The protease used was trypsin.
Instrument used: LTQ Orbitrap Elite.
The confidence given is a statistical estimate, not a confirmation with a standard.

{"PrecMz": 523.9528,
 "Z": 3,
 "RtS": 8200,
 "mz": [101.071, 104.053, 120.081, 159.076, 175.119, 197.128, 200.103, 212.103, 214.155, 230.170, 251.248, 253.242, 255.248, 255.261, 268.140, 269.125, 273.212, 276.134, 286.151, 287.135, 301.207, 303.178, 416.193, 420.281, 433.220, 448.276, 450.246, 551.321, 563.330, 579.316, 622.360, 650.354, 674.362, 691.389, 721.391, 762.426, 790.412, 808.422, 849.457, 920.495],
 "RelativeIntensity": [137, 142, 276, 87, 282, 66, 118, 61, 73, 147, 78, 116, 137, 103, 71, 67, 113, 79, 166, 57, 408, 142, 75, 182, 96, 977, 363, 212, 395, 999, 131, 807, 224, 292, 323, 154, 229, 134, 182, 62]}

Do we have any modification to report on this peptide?
Yes. Modification(s): a TMT 6/10/11-plex tag on the N-terminus.

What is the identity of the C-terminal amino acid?
Arginine, i.e. R.

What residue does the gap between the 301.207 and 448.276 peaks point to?
The gap comes to 147.069. The residue that fits is phenylalanine (F), residue mass 147.068.

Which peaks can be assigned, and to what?
175.119 -> y1, 303.178 -> y2, 450.246 -> y3, 563.330 -> y4, 691.389 -> y5, 762.426 -> y6, 849.457 -> y7, 920.495 -> y8, 301.207 -> b1, 448.276 -> b2, 579.316 -> b3, 650.354 -> b4, 721.391 -> b5, 808.422 -> b6, 286.151 -> y2-17, 433.220 -> y3-17, 674.362 -> y5-17, 790.412 -> b6-18, 273.212 -> a1, 420.281 -> a2, 551.321 -> a3, 622.360 -> a4, 159.076 -> internal AS, 200.103 -> internal AQ, 269.125 -> internal SAQ-18, 276.134 -> internal FQ, 287.135 -> internal SAQ, 101.071 -> imm. Q, 104.053 -> imm. M, 120.081 -> imm. F, 230.170 -> cleaved tag

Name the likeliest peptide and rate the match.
{"(+229.16)-AFMAASAQLFQR": "near certain"}

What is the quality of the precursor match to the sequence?
That is an error of +1.9 ppm, since the calculated m/z is 523.9518.